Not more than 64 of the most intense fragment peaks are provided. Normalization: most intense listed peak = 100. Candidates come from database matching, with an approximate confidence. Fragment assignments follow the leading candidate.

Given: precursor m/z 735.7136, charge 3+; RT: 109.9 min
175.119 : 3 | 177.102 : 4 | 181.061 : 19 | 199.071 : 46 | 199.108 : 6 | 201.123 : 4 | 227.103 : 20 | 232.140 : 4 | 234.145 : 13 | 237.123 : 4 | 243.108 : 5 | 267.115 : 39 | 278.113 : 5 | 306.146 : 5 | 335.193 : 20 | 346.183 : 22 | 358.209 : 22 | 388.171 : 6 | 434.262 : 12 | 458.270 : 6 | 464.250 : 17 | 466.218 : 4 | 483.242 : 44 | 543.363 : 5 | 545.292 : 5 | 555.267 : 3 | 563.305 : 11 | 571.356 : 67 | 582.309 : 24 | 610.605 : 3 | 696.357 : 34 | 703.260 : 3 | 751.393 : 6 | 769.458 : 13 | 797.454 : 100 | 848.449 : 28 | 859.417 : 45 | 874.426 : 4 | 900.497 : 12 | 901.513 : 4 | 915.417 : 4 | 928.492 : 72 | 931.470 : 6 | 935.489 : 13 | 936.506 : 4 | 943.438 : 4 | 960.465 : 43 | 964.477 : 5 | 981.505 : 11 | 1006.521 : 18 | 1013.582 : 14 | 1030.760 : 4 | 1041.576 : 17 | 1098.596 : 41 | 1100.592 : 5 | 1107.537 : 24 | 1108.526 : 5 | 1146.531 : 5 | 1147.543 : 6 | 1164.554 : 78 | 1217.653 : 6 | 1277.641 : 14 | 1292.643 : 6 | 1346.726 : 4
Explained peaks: 175.119 y1 | 232.140 y2 | 346.183 y3 | 483.242 y4 | 582.309 y5 | 696.357 y6 | 859.417 y7 | 960.465 y8 | 1107.537 y9 | 1164.554 y10 | 1277.641 y11 | 874.426 y15++ | 981.505 y17++ | 458.270 b4 | 571.356 b5 | 797.454 b7 | 928.492 b8 | 1041.576 b9 | 1098.596 b10 | 1346.726 b12 | 466.218 y4-NH3 | 943.438 y8-NH3 | 543.363 a5 | 769.458 a7 | 900.497 a8 | 1013.582 a9 | 199.108 int PE-CO | 227.103 int PE | 278.113 int YN | 306.146 int GFT
Match: RSTILPEMIGFTYNVHNGR
How sure: 99%
Precursor mass error: +1.3 ppm; Explained intensity: 68%; Bond coverage: 15 of 18; Protein's organism: Helicobacter pylori; Order taken from the database: R1-S2, T3-I4, P6-E7

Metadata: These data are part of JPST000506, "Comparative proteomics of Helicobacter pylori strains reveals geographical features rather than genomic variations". Sample conditions: organism: Helicobacter pylori. The protease used was trypsin.